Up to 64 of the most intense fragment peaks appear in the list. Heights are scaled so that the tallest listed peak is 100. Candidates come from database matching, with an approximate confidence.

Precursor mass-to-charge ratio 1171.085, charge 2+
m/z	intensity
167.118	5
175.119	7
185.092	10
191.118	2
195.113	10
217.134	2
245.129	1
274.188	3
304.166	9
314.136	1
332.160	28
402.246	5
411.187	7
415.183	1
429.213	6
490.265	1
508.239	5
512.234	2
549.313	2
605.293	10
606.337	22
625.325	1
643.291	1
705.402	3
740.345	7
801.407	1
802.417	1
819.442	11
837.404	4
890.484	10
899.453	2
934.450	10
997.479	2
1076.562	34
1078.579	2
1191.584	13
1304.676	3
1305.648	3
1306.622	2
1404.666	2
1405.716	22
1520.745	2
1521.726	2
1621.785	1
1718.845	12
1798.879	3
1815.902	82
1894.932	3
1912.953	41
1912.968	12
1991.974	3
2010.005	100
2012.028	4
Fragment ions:
  175.119 y1
  274.188 y2
  402.246 y3
  549.313 y4
  606.337 y5
  705.402 y6
  819.442 y7
  890.484 y8
  1076.562 y9
  1191.584 y10
  1304.676 y11
  1405.716 y12
  1520.745 y13
  1621.785 y14
  1718.845 y15
  1815.902 y16
  1912.953 y17
  2010.005 y18
  185.092 b2
  332.160 b3
  429.213 b4
  802.417 y7-NH3
  1798.879 y16-NH3
  899.453 y16-H2O++
  1894.932 y17-H2O
  1991.974 y18-H2O
  304.166 a3
  167.118 int. PP-CO
  195.113 int. PP
  217.134 int. FP-CO
  245.129 int. FP
  314.136 int. PTD
  411.187 int. PPTD
  415.183 int. PTDT
  490.265 int. PPPPT
  508.239 int. PPPTD
  512.234 int. PPTDT
  605.293 int. PPPPTD
  643.291 int. PTDTID
Putative peptide: (+42.01)-AAFPPPPTDTIDWANVGFQVR, 99%
Calculated monoisotopic mass: 2340.1539 Da
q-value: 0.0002
Protein's organism: Verticillium dahliae

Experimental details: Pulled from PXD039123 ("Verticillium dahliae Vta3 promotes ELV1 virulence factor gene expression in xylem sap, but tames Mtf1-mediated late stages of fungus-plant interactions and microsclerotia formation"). This sample is of Verticillium dahliae JR2 origin. Mycelium grown 5 days in potato dextrose medium; protein extraction, GFP-Trap agarose pull-down, chloroform-methanol extraction, trypsin digest with RapiGest, StageTip cleanup; nanoLC-MS/MS on Q Exactive HF (HCD), MaxQuant/Perseus label-free analysis. Sample conditions: strain: JR2; material: mycelium; medium: potato dextrose medium; time: 5 days growth; extract: GFP-Trap pull-down eluate. The peptides result from digestion with trypsin. Measurements were performed with Q Exactive HF as the instrument. Multiply charged fragments may be listed at their singly charged m/z, since the data were charge-deconvoluted.